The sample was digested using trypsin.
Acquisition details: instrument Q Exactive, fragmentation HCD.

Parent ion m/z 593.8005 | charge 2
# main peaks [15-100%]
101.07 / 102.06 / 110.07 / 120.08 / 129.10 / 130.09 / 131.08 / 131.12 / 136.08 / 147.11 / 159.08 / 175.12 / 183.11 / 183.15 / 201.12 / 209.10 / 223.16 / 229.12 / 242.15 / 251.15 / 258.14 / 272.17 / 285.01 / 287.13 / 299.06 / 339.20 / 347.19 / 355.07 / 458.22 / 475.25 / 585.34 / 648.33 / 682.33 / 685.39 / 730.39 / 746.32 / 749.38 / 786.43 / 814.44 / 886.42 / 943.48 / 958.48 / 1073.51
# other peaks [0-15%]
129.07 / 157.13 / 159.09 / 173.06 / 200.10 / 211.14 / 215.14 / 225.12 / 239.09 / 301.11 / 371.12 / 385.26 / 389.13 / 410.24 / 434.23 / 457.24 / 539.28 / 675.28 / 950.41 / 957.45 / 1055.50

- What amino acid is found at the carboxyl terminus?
  Lysine (K).

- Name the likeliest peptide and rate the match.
  LDGDTPLQAEK
Match confidence: high, 99%

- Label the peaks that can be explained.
  - imm Q, 101.07
- imm E, 102.06
- y1-H2O, 129.10
- y1-NH3, 130.09
- y1, 147.11
- a2, 201.12
- b2, 229.12
- a3, 258.14
- internal PLQ, 339.20
- y3, 347.19
- internal DGDT, 389.13
- internal PLQA, 410.24
- y4-H2O, 457.24
- y4-NH3, 458.22
- y4, 475.25
- internal PLQAE, 539.28
- y6, 685.39
- y7, 786.43
- y9, 958.48
- y10-H2O, 1055.50
- y10, 1073.51

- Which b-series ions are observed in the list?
  b2.

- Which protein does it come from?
  ATP-dependent zinc metalloprotease YME1L (YME1L, F3YDF1), residues 199 to 209.